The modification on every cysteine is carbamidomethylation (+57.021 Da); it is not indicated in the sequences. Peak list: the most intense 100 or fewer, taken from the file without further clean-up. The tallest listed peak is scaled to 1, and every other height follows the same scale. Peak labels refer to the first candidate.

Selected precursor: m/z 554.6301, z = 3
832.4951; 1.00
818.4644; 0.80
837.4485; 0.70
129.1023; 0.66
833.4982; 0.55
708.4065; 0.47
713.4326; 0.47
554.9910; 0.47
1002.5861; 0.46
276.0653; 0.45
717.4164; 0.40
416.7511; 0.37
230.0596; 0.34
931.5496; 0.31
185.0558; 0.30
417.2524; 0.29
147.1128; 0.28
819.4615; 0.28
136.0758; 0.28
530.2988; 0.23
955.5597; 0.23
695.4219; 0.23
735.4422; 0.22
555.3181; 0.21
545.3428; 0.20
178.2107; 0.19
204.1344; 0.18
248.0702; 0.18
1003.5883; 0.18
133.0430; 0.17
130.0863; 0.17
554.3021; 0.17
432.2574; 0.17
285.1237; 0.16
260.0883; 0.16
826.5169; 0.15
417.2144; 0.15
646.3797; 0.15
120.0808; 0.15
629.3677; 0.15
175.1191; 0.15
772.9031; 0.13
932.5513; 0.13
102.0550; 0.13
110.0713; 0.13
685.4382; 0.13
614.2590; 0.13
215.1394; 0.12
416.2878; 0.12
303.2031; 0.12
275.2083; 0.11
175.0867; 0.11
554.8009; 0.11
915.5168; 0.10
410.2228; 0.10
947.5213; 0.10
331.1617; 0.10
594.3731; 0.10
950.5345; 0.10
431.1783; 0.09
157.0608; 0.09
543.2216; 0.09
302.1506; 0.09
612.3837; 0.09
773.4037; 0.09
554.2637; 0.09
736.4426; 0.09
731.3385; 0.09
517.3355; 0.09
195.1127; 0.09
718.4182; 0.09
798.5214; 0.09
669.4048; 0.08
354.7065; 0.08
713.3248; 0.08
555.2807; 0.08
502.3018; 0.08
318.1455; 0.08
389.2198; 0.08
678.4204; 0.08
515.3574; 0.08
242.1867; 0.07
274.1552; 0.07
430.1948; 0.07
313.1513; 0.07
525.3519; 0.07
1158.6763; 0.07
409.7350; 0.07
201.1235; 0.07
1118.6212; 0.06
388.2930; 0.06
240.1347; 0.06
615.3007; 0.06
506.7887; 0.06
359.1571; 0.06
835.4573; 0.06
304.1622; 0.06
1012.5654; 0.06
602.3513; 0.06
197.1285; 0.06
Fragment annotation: 147.1128 is y1; 275.2083 is y2; 388.2930 is y3; 517.3355 is y4; 646.3797 is y5; 717.4164 is y6; 818.4644 is y7; 409.7350 is y7++; 931.5496 is y8; 1002.5861 is y9; 1158.6763 is y11; 302.1506 is b2; 731.3385 is b7; 129.1023 is y1-H2O; 130.0863 is y1-NH3; 772.9031 is y14-H2O++; 543.2216 is b5-H2O; 713.3248 is b7-H2O; 274.1552 is a2; 260.0883 is int SDG; 359.1571 is int SDGV; 431.1783 is int TAEE; 102.0550 is imm. E; 718.4182 is y6 isotope; 773.4037 is y14-H2O++ isotope; 819.4615 is y7 isotope; 932.5513 is y8 isotope; 1003.5883 is y9 isotope
Call: VW(ox)SDGVAITAEEIKK
Probability: 0.99
Mods: oxidation on W2 | Chemical formula: C74H120N18O25 | Calculated monoisotopic mass: 1660.8672 Da | Matched intensity: 30% | Measured neutral mass: 1660.868 Da

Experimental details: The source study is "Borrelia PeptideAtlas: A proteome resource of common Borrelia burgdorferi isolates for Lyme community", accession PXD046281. The sample was taken from Borreliella burgdorferi. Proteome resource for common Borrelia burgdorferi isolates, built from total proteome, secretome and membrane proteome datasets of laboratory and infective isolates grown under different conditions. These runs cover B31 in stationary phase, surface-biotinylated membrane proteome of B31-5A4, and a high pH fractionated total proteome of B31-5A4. Conditions of this sample: run type: fraction series; strain: B31-5A4; extract: total proteome, high pH reversed-phase fractionation; fraction: fraction 14.